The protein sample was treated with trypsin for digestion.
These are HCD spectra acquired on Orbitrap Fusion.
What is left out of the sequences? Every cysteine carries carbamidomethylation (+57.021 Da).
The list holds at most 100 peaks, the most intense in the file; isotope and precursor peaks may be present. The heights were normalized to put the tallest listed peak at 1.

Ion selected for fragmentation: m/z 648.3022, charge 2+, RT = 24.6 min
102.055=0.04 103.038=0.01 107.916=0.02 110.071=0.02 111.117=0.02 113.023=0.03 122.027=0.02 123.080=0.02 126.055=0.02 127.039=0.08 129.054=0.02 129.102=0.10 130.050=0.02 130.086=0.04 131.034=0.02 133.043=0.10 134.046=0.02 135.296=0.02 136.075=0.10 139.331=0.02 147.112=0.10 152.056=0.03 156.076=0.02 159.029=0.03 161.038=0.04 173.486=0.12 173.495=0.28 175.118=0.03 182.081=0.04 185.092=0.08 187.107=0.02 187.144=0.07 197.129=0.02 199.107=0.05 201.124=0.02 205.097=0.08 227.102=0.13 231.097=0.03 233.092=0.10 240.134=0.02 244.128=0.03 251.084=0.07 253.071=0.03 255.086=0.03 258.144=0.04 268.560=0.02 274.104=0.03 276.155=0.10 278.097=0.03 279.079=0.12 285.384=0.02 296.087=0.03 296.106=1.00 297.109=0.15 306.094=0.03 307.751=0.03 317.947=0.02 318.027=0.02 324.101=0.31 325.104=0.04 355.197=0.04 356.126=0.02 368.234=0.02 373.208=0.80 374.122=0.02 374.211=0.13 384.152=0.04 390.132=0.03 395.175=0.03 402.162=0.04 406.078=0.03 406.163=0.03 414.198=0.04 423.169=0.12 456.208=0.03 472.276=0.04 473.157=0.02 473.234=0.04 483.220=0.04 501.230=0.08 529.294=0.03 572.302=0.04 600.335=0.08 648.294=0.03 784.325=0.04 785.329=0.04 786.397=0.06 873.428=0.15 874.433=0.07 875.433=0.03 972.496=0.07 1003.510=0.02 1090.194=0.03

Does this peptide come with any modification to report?
No modifications to list.

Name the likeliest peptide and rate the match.
  CYVSGEAGVPEK, 99%

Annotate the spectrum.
{"296.106": "a2", "373.208": "y3", "324.101": "b2", "297.109": "a2 13C", "873.428": "y9", "374.211": "y3 13C", "227.102": "internal PE", "423.169": "b3", "133.043": "a1", "147.112": "y1", "136.075": "imm Y", "276.155": "y2", "129.102": "y1-H2O", "600.335": "y6", "874.433": "y9 13C", "972.496": "y10", "786.397": "y8", "199.107": "internal PE-CO", "258.144": "y2-H2O", "130.086": "y1-NH3", "325.104": "b2 13C", "355.197": "y3-H2O", "102.055": "imm E", "472.276": "y4", "395.175": "a3", "244.128": "internal VSG", "274.104": "internal SGE", "529.294": "y5", "875.433": "y9 13C2", "187.107": "internal VS", "197.129": "internal VP", "134.046": "a1 13C"}

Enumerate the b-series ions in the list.
b2 and b3.